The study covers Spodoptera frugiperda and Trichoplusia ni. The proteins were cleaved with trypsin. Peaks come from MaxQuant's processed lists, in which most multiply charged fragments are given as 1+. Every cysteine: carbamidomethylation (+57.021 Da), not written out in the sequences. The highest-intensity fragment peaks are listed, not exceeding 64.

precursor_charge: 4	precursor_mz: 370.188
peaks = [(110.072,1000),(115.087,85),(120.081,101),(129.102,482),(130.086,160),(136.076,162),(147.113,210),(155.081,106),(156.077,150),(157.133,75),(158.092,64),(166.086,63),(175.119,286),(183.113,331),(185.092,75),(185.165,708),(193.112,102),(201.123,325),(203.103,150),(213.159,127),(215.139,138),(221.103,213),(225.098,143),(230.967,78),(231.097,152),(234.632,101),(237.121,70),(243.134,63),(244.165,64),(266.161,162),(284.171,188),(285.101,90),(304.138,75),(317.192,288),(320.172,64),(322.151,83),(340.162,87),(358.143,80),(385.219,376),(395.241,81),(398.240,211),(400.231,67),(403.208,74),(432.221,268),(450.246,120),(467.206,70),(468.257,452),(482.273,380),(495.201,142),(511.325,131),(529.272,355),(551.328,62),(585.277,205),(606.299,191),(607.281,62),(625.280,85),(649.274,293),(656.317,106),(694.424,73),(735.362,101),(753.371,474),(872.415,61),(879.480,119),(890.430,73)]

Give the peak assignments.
[(110.072, "imm H"), (185.165, "a2"), (129.102, "y1-H2O"), (753.371, "y7"), (468.257, "y4"), (147.113, "y1"), (284.171, "y2"), (266.161, "y2-H2O"), (130.086, "y1-NH3"), (213.159, "b2"), (450.246, "y4-H2O"), (656.317, "y6"), (234.632, "y4 2+"), (735.362, "y7-H2O"), (322.151, "PSH internal"), (304.138, "PSH-H2O internal"), (890.430, "y8"), (872.415, "y8-H2O")]

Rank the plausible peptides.
VIEVM[+15.9949]HPGMPSHK (very strong, 99%)

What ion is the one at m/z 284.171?
The signal at m/z 284.171 corresponds to y2, namely the last 2 residues (HK), charge 1+.

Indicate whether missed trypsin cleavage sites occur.
No.